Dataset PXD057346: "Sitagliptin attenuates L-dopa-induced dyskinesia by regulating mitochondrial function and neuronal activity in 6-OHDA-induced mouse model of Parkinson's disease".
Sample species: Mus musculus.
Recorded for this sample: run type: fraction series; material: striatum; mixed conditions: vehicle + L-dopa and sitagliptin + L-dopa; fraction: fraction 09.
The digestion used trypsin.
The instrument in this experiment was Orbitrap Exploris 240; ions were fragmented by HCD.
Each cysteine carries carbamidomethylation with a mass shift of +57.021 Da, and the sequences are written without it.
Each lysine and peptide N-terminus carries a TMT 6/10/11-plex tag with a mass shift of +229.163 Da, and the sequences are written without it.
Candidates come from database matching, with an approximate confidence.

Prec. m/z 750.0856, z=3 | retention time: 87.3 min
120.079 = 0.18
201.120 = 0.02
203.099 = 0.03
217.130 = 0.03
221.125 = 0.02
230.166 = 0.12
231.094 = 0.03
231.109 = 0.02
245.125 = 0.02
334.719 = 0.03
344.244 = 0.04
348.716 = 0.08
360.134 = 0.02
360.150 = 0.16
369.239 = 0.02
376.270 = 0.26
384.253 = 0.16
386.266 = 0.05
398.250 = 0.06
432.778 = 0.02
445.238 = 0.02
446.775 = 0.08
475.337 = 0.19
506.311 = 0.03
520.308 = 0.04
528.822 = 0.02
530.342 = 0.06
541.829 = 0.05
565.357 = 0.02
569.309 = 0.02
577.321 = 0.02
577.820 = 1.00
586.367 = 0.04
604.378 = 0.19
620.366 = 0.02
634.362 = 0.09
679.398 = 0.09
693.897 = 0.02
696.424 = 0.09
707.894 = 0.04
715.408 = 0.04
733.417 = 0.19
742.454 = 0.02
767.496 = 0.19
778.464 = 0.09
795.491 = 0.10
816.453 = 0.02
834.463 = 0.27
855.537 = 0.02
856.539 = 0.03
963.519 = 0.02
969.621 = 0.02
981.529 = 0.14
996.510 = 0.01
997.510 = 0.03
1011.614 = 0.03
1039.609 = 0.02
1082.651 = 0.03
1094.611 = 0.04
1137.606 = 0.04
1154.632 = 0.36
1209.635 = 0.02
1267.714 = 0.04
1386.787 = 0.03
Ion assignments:
120.079 imm(F)
203.099 internal-TE-CO
217.130 internal-PF-CO
230.166 tag ion
231.094 internal-TE
245.125 internal-PF
348.716 b4^2
360.134 internal-TEE
360.150 internal-PFD
376.270 y1
386.266 b1
398.250 b5^2
446.775 b6^2
475.337 y2
520.308 b7^2
565.357 b3-NH3
569.309 b8-NH3^2
577.820 b8^2
586.367 y3-H2O
604.378 y3
634.362 b9^2
679.398 b4-NH3
696.424 b4
707.894 b10^2
715.408 y4-H2O
733.417 y4
767.496 a5
778.464 b5-NH3
795.491 b5
816.453 y5-H2O
834.463 y5
963.519 y6-H2O
981.529 y6
1011.614 a7
1039.609 b7
1094.611 y7
1137.606 b8-NH3
1154.632 b8
1209.635 y8
1267.714 b9
What it could be: {"RPVNVPFDIFTEEVK": "confident, 99%"}
Precursor error: -14.2 ppm | Share of listed intensity explained: 86% | Bond coverage: 12 of 14 | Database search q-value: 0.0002 | Protein's organism: Mus musculus | Measured neutral mass: 2247.235 Da